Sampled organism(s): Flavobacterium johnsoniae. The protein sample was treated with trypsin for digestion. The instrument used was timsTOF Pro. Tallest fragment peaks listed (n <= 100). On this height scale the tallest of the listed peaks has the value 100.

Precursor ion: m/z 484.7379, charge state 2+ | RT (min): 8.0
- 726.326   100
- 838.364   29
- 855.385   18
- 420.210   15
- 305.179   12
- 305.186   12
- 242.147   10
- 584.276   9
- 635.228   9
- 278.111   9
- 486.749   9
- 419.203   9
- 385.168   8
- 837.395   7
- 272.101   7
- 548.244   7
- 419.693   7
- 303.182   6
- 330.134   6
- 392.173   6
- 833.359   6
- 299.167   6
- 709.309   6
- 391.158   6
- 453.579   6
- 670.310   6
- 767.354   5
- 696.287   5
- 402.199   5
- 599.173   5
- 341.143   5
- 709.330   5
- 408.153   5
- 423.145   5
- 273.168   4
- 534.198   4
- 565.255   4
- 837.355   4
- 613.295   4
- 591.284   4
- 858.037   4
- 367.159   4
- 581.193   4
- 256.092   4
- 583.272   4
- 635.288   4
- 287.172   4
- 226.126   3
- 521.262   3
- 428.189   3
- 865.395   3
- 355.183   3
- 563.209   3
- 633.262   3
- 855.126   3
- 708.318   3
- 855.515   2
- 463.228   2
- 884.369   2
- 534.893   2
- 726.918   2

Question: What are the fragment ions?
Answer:
- y3, 305.179
- y4, 420.210
- y5, 583.272
- y6, 670.310
- y8, 855.385
- y8++, 428.189
- b2, 242.147
- b3, 299.167
- y3-H2O, 287.172
- y4-H2O, 402.199
- y5-H2O, 565.255
- y7-H2O, 709.309
- y8-H2O, 837.355
- y8-NH3, 838.364

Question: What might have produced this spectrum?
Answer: IQGSYN[Deamidated]TGK
Reliability: 0.99

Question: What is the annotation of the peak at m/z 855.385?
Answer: Ion y8 is the peak at m/z 855.385: the last 8 residues (QGSYNTGK), charge 1+.